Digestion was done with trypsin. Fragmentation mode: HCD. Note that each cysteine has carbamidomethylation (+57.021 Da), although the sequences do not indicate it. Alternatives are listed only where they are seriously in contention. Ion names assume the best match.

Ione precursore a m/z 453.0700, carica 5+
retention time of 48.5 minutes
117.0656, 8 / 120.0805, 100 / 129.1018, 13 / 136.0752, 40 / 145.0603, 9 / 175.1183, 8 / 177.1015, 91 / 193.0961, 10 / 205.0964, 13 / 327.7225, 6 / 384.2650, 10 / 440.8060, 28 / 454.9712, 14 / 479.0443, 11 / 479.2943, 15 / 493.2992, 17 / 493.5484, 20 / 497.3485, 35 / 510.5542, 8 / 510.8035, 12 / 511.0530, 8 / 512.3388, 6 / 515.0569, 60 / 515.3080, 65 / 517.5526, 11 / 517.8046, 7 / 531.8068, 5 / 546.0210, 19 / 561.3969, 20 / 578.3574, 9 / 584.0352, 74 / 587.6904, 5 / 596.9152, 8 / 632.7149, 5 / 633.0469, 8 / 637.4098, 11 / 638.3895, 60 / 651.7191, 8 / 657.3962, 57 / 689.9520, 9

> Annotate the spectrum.
175.1183 y1+, 327.7225 y5++, 384.2650 y6++, 440.8060 y7++, 497.3485 y8++, 561.3969 y9++, 596.9152 y10++, 689.9520 y11++, 512.3388 y12+++, 546.0210 y13+++, 584.0352 y14+++, 638.3895 y15+++, 657.3962 y16+++, 205.0964 b2+, 637.4098 y5-NH3+, 177.1015 a2+, 117.0656 int SG-CO, 145.0603 int SG, 120.0805 imm(F), 136.0752 imm(Y)

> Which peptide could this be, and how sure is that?
1) GFSGYNTRWAKIILPRLIR	90%

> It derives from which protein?
Isoamyl acetate-hydrolyzing esterase 1 homolog (IAH1, Q2TAA2), residues 53 to 71.